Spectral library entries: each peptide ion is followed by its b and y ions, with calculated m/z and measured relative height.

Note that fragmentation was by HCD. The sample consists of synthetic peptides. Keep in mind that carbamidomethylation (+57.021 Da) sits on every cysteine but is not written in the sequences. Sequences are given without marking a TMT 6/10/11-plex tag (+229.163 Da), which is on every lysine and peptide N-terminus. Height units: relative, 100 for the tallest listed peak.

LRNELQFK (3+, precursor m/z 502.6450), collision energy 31
    peak_mz: 250.181, h: 15, annotation: b2++
    peak_mz: 262.176, h: 8, annotation: y2++
    peak_mz: 307.203, h: 17, annotation: b3++
    peak_mz: 326.205, h: 4, annotation: y3++
    peak_mz: 343.254, h: 3, annotation: b1+
    peak_mz: 371.724, h: 80, annotation: b4++
    peak_mz: 376.276, h: 51, annotation: y1+
    peak_mz: 382.747, h: 1, annotation: y4++
    peak_mz: 428.266, h: 23, annotation: b5++
    peak_mz: 492.295, h: 54, annotation: b6++
    peak_mz: 499.355, h: 2, annotation: b2+
    peak_mz: 523.344, h: 100, annotation: y2+
    peak_mz: 565.830, h: 14, annotation: b7++
    peak_mz: 582.340, h: 5, annotation: y7++
    peak_mz: 613.398, h: 2, annotation: b3+
    peak_mz: 651.403, h: 63, annotation: y3+
    peak_mz: 742.441, h: 6, annotation: b4+
    peak_mz: 764.487, h: 30, annotation: y4+
    peak_mz: 855.525, h: 8, annotation: b5+
    peak_mz: 893.529, h: 6, annotation: y5+
    peak_mz: 983.584, h: 8, annotation: b6+
    peak_mz: 1007.572, h: 5, annotation: y6+
    peak_mz: 1130.652, h: 2, annotation: b7+

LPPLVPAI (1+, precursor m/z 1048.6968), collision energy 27
    peak_mz: 300.192, h: 3, annotation: y3+
    peak_mz: 343.254, h: 21, annotation: b1+
    peak_mz: 399.260, h: 1, annotation: y4+
    peak_mz: 440.307, h: 6, annotation: b2+
    peak_mz: 609.397, h: 1, annotation: y6+
    peak_mz: 650.444, h: 17, annotation: b4+
    peak_mz: 706.450, h: 100, annotation: y7+
    peak_mz: 749.512, h: 83, annotation: b5+
    peak_mz: 917.602, h: 3, annotation: b7+

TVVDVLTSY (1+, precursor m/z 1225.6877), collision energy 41
    peak_mz: 331.218, h: 42, annotation: b1+
    peak_mz: 430.286, h: 30, annotation: b2+
    peak_mz: 529.355, h: 13, annotation: b3+
    peak_mz: 644.382, h: 100, annotation: b4+
    peak_mz: 743.450, h: 8, annotation: b5+
    peak_mz: 856.534, h: 2, annotation: b6+

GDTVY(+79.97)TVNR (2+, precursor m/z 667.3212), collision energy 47
    peak_mz: 175.119, h: 100, annotation: y1+
    peak_mz: 287.192, h: 16, annotation: b1+
    peak_mz: 289.162, h: 36, annotation: y2+
    peak_mz: 388.230, h: 12, annotation: y3+
    peak_mz: 402.219, h: 82, annotation: b2+
    peak_mz: 489.278, h: 11, annotation: y4+
    peak_mz: 503.266, h: 73, annotation: b3+
    peak_mz: 602.335, h: 97, annotation: b4+
    peak_mz: 732.308, h: 7, annotation: y5+
    peak_mz: 831.376, h: 3, annotation: y6+
    peak_mz: 845.364, h: 20, annotation: b5+
    peak_mz: 932.424, h: 9, annotation: y7+
    peak_mz: 946.412, h: 4, annotation: b6+

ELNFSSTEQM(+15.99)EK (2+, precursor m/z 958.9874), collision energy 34
    peak_mz: 359.213, h: 100, annotation: b1+
    peak_mz: 376.276, h: 66, annotation: y1+
    peak_mz: 472.297, h: 57, annotation: b2+
    peak_mz: 505.318, h: 31, annotation: y2+
    peak_mz: 586.340, h: 72, annotation: b3+
    peak_mz: 652.354, h: 8, annotation: y3+
    peak_mz: 733.408, h: 39, annotation: b4+
    peak_mz: 780.412, h: 12, annotation: y4+
    peak_mz: 820.440, h: 29, annotation: b5+
    peak_mz: 907.472, h: 18, annotation: b6+
    peak_mz: 909.455, h: 12, annotation: y5+
    peak_mz: 1008.520, h: 15, annotation: b7+
    peak_mz: 1010.503, h: 5, annotation: y6+
    peak_mz: 1097.535, h: 9, annotation: y7+
    peak_mz: 1137.562, h: 33, annotation: b8+
    peak_mz: 1184.567, h: 13, annotation: y8+
    peak_mz: 1265.621, h: 20, annotation: b9+
    peak_mz: 1331.635, h: 7, annotation: y9+
    peak_mz: 1445.678, h: 8, annotation: y10+
    peak_mz: 1541.699, h: 5, annotation: b11+
    peak_mz: 1558.762, h: 7, annotation: y11+